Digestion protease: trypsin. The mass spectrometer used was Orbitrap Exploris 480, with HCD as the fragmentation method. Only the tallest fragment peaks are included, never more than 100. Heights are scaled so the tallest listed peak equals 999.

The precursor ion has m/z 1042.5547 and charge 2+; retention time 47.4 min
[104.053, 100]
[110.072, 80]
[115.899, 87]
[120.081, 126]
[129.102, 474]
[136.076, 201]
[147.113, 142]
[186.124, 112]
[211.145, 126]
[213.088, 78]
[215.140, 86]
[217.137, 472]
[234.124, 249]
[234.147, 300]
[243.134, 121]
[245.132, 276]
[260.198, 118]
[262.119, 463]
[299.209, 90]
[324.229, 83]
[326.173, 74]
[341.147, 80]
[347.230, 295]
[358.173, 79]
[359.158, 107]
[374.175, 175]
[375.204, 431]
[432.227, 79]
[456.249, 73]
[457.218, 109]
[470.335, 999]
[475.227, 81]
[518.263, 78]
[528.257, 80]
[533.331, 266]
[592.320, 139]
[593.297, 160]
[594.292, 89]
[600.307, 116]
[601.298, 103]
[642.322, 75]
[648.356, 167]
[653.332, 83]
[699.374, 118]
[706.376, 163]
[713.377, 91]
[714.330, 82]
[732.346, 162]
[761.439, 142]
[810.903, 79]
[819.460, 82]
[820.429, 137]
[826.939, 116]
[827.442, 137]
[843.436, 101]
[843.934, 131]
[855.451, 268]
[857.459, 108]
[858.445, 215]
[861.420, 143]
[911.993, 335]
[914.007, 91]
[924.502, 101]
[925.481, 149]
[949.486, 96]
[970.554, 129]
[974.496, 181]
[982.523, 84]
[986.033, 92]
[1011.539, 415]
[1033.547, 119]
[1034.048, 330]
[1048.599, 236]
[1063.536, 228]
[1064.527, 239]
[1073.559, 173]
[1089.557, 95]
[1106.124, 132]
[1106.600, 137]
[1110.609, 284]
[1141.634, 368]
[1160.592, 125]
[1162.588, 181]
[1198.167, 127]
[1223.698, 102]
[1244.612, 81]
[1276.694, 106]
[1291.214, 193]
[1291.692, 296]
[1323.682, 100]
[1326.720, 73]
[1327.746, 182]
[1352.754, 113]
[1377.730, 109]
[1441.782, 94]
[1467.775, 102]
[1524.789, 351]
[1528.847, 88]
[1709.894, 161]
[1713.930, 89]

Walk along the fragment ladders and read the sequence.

Precursor m/z = 1042.5547, charge = 2+, neutral mass = 2083.095 Da.

y series, read from the C-terminus, beginning at water plus a proton (19.018):
y1 147.113: +128.095 = K
y2 234.147: +87.034 = S
y3 347.230: +113.083 = L/I
y5 533.331: +186.101 = maybe S + V; order not shown
y6 648.356: +115.025 = D
y7 761.439: +113.083 = L/I
y8 924.502: +163.063 = Y
y9 1011.539: +87.037 = S
y10 1110.609: +99.070 = V
y11 1223.698: +113.089 = L/I
y12 1352.754: +129.056 = E
y13 1467.775: +115.021 = D
y14 1524.789: +57.014 = G
y16 1709.894: +185.105 = maybe G + K; order not shown
Gap from the last y ion to MH+: 374.21 = a gap of unknown composition

b ladder from the N-terminus, baseline proton = 1.007:
b2 262.119: +261.112 = maybe F + N; order not shown
b3 375.204: +113.085 = L/I
b4 432.227: +57.023 = G
b? 861.420: +429.193 = a gap of unknown composition
b? 974.496: +113.076 = L/I
b? 1073.559: +99.063 = V
b? 1160.592: +87.033 = S

Across the two ladders, b 432.227 to the complement of y 1524.789: 128.09 = K

The steps fix {261.112}LGKGDELVSYLD{186.101}LSK, where a mass stands for residues that they leave open. I and L are not distinguished.

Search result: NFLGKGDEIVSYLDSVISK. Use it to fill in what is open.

261.112 = NF (calculated 261.111)
186.101 = SV (calculated 186.100)
Its calculated mass is 2083.084 Da, and the precursor gives 2083.095.

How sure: 0.99
Ion assignments: F immonium 120.081, y1-H2O 129.102, Y immonium 136.076, y1 147.113, internal-GK 186.124, internal-EI-CO 215.140, a2 234.124, y2 234.147, internal-EI 243.134, b2 262.119, internal-LGK 299.209, y3 347.230, b3-NH3 358.173, b3 375.204, b4 432.227, y5 533.331, b6-NH3 600.307, y6 648.356, b12-H2O++ 653.332, y7 761.439, b15-H2O++ 810.903, y15++ 826.939, y15++ iso1 827.442, y16++ 855.451, b8 861.420, y17++ 911.993, y8 924.502, b9 974.496, y9 1011.539, precursor-H2O++ 1033.547, precursor-NH3++ 1034.048, b10 1073.559, y10 1110.609, b11 1160.592, y11 1223.698, b12 1323.682, y12 1352.754, y13 1467.775, y14 1524.789, y16 1709.894
Probably mixed in: MLETAGEIADGVLINASNPKDFEAAVPLIK (3+, m/z 1042.89): b2 245.132, y2 260.198, b3 374.175, y4 470.335, b4 475.227, y14 1528.847, y16 1713.930